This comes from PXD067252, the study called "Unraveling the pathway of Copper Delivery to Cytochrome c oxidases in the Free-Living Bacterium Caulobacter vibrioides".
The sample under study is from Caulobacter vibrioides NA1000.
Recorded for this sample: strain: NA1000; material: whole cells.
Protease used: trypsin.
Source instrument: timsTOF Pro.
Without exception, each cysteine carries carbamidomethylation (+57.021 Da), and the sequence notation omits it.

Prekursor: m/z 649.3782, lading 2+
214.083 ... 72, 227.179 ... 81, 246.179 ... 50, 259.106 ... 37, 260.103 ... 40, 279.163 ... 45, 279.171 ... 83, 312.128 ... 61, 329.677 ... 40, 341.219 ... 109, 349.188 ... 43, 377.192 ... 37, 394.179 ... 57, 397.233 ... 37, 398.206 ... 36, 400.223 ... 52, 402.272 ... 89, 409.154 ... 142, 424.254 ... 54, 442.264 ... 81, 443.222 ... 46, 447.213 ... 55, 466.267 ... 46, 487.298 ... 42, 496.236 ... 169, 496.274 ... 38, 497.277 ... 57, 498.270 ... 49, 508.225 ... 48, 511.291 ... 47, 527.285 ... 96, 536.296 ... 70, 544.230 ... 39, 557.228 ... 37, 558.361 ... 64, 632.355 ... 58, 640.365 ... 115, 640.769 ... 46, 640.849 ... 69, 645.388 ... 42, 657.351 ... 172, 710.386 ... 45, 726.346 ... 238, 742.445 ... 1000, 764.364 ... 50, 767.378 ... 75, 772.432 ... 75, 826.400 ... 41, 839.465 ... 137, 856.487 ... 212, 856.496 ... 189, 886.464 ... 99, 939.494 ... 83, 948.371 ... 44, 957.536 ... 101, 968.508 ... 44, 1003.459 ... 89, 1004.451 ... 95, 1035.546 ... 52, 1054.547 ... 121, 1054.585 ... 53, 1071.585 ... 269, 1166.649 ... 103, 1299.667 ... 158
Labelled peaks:
m/z 246.18: y2 +VK
m/z 402.27: y4 +GV
m/z 558.36: y6 +GV
m/z 645.39: y7 +S
m/z 742.45: y8 +P
m/z 856.49: y9 +N
m/z 957.54: y10 +T
m/z 1071.59: y11 +N
m/z 536.30: y11^2
m/z 227.18: b2 +LL
m/z 341.22: b3 +N
m/z 442.26: b4 +T
m/z 839.47: y9-17
m/z 1054.55: y11-17
m/z 527.29: y11-18^2
m/z 1166.65: y12-18
m/z 424.25: b4-18
m/z 1035.55: b11-17
m/z 640.37: parent-18^2
m/z 398.21: PSGVG internal
m/z 443.22: LNTN internal
Top hit: LLNTNPSGVGVVK, secure, 99%
Modified residues: none
Calculated monoisotopic mass: 1296.7402 Da
Precursor mass error: +1.3 ppm
Cleavages seen: 8 of 12
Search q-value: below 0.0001
Species: Caulobacter vibrioides